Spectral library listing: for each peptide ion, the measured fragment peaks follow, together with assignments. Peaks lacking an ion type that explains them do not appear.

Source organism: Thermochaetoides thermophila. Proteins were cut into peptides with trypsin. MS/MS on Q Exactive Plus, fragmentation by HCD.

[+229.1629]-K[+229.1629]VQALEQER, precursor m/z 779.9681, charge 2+
112.086;27 [imm(R-NH3)]
158.092;37 [y1-NH3]
175.119;372 [y1]
230.170;211 [tag ion]
304.161;36 [y2]
432.219;251 [y3]
443.300;55 [b4++]
499.842;64 [b5++]
559.432;53 [a1]
561.262;56 [y4]
564.362;137 [b6++]
587.427;222 [b1]
628.390;197 [b7++]
658.503;36 [a2]
674.347;40 [y5]
686.495;97 [b2]
692.911;172 [b8++]
745.383;80 [y6]
770.961;199 [prec-H2O++]
771.456;999 [prec-NH3++]
786.553;24 [a3]
814.555;122 [b3]
857.595;40 [a4]
873.440;121 [y7]
885.591;122 [b4]
972.508;285 [y8]
998.675;129 [b5]
1127.714;223 [b6]
1255.774;76 [b7]
1356.819;50 [a8]
1384.810;337 [b8]
Reliability: 0.99

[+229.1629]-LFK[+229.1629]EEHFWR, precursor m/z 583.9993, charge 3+
110.071;882 [imm(H)]
120.081;258 [imm(F)]
159.091;193 [imm(W)]
175.119;456 [y1]
230.170;999 [tag ion]
343.253;299 [b1]
488.811;143 [b4++]
490.318;650 [b2]
553.334;808 [b5++]
578.327;162 [prec-NH3+++]
621.866;556 [b6++]
645.324;213 [y4]
695.404;270 [b7++]
704.369;278 [y8++]
788.432;235 [b8++]
Reliability: 0.99

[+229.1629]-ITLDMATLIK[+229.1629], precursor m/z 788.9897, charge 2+
230.170;999 [tag ion]
315.258;286 [a1]
343.253;505 [b1]
376.275;931 [y1]
444.301;234 [b2]
489.359;398 [y2]
557.383;117 [b3]
602.441;137 [y3]
672.412;737 [b4]
703.491;270 [y4]
774.527;179 [y5]
779.987;235 [prec-H2O++]
803.454;249 [b5]
874.490;288 [b6]
905.568;484 [y6]
957.518;129 [b7-H2O]
975.537;315 [b7]
1020.595;298 [y7]
1070.609;183 [b8-H2O]
1088.621;193 [b8]
1133.680;191 [y8]
1201.702;235 [b9]
1234.725;472 [y9]
Reliability: 0.99